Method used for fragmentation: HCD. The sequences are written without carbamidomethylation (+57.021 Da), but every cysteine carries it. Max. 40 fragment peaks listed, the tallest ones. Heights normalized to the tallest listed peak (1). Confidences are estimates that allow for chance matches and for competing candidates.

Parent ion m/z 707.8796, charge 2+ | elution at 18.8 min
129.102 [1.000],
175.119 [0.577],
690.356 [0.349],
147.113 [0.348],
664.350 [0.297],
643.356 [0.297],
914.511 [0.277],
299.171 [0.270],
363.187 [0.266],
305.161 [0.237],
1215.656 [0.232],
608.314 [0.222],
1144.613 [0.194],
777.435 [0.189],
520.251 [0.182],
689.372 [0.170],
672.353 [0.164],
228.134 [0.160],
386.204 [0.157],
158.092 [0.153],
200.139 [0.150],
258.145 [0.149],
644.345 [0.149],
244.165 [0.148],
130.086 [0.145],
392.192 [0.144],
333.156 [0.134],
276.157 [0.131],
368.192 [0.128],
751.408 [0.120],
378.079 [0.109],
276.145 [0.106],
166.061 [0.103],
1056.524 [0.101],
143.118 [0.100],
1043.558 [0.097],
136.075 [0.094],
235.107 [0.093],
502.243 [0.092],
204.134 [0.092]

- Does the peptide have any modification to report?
  No, none to report.

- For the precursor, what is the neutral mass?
  Result 1413.745 Da; calc: (m/z − 1.00728) × 2.

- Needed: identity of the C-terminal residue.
  Lysine, written K.

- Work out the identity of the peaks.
    147.113 y1+ +K
  276.157 y2+ +E
  363.187 y3+ +S
  664.350 y6+ +STL
  777.435 y7+ +L
  608.314 y11++
  200.139 b2+ +AK
  751.408 b7+
  129.102 y1-H2O+
  130.086 y1-NH3+
  258.145 y2-H2O+

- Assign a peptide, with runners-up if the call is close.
  * AKATEHLSTLSEK | 0.99

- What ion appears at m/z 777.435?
  The ion y7+ gives the peak at m/z 777.435; it corresponds to the last 7 residues (LSTLSEK), charge 1+.

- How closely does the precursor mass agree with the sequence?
  theoretical_mz=707.8805; error=-1.2 ppm.

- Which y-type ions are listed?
  y1, y2, y3, y6, y7 and y11.